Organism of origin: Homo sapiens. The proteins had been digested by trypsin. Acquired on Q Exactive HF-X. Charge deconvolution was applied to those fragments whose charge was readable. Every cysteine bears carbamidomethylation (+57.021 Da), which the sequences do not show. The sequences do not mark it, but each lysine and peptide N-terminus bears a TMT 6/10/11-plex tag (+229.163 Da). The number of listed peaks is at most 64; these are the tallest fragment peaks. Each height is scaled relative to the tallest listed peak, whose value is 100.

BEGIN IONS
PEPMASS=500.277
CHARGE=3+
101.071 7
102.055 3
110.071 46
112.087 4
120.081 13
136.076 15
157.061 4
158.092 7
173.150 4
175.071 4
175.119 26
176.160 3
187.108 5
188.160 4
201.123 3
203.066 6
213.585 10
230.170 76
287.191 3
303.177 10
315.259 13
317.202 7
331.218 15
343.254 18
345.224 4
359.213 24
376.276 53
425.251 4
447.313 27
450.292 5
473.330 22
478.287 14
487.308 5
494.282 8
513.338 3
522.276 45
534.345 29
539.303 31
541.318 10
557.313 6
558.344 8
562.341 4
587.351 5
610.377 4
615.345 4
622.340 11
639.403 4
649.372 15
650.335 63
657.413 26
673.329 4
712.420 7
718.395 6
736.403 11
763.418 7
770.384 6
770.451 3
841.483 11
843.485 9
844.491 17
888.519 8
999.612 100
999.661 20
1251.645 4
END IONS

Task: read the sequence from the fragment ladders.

Precursor neutral mass is 1497.809 Da (m/z 500.277, charge state 3+).

y ladder as read from the C-terminus, with water plus a proton (19.018) as the base:
y1 376.276: +357.258 = K(+229.16)
y2 447.313: +71.037 = A
y3 534.345: +87.032 = S
y4 649.372: +115.027 = D
y5 736.403: +87.031 = S
MH+ minus the last y ion: 762.41 = an unassigned stretch

Take a proton (1.007) as the start and read the b series from the N-terminus:
b1 359.213: +358.206 = E with the terminal +229.16
b2 522.276: +163.063 = Y
b3 650.335: +128.059 = Q
b4 763.418: +113.083 = L/I

This spectrum was matched to EYQLSDSAK, which has a computed mass of 1497.808 Da. The mass differences alone cannot distinguish L from I.

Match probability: 99%
What each peak is: 376.276 is y(1); 447.313 is y(2); 534.345 is y(3); 649.372 is y(4); 736.403 is y(5); 425.251 is y(6)(2+); 359.213 is b(1); 522.276 is b(2); 650.335 is b(3); 763.418 is b(4); 718.395 is y(5)-18; 331.218 is a(1); 622.340 is a(3); 101.071 is imm Q; 102.055 is imm E; 136.076 is imm Y; 230.170 is cleaved tag